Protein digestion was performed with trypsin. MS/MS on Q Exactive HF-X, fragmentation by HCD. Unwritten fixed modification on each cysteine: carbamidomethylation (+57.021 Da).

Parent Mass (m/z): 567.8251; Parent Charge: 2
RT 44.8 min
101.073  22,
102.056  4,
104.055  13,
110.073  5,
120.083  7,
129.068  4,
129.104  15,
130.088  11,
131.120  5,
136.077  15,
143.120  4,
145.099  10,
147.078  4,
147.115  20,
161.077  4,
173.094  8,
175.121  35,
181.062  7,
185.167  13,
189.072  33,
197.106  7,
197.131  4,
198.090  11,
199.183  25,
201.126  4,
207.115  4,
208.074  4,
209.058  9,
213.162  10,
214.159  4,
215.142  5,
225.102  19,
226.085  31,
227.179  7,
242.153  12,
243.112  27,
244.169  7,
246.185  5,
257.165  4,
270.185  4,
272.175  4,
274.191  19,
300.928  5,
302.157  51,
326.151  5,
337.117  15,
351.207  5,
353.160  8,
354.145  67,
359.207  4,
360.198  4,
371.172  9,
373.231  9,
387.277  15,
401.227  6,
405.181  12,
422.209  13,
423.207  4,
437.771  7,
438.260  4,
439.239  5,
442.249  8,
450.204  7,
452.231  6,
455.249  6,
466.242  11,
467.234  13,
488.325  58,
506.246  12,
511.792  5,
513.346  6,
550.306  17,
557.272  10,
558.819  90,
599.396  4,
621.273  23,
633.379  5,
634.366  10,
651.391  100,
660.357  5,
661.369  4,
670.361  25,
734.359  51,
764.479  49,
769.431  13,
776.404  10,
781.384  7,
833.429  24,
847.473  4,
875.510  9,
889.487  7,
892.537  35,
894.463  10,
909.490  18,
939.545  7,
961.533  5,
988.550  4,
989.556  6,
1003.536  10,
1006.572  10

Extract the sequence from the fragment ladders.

For precursor m/z 567.8251 and charge 2+: neutral mass 1133.636 Da.

y ladder, read from the C-terminal end, beginning with water plus a proton (19.018):
y1 175.121: +156.103 = R
y2 274.191: +99.070 = V
y3 387.277: +113.086 = L/I
y4 488.325: +101.048 = T
y5 651.391: +163.066 = Y
y6 764.479: +113.088 = L/I
y7 892.537: +128.058 = Q
y8 1006.572: +114.035 = N
Delta (MH+ - last y): 128.07 = Q

b-ion ladder, read starting at the N-terminus, from a single proton (1.007):
b2 243.112: +242.105 = a gap (could be N + Q, in either order)
b3 371.172: +128.060 = Q

The spectrum is assigned to QNQLYTLVR, calculated mass 1133.619 Da. Telling L from I takes more than these masses.

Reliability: 99%
Annotation: 101.073 -> a1+, 136.077 -> Y immonium, 175.121 -> y1+, 185.167 -> int LV-CO, 197.131 -> int TL-H2O, 213.162 -> int LV, 214.159 -> int QL-CO, 215.142 -> int TL, 225.102 -> b2-H2O+, 226.085 -> b2-NH3+, 242.153 -> int QL, 243.112 -> b2+, 257.165 -> y2-NH3+, 274.191 -> y2+, 353.160 -> b3-H2O+, 354.145 -> b3-NH3+, 371.172 -> b3+, 387.277 -> y3+, 437.771 -> y7-H2O++, 438.260 -> y7-NH3++, 466.242 -> b4-H2O+, 467.234 -> b4-NH3+, 488.325 -> y4+, 558.819 -> precursor-H2O++, 633.379 -> y5-H2O+, 634.366 -> y5-NH3+, 651.391 -> y5+, 764.479 -> y6+, 875.510 -> y7-NH3+, 892.537 -> y7+, 989.556 -> y8-NH3+, 1006.572 -> y8+
Another precursor seems to contribute: MGLVLDM[Oxidation]SPR (2+, m/z 567.79): 189.072 -> b2+, 272.175 -> y2+, 302.157 -> b3+, 359.207 -> y3+, 401.227 -> b4+, 506.246 -> y4+, 621.273 -> y5+, 734.359 -> y6+, 833.429 -> y7+, 1003.536 -> y9+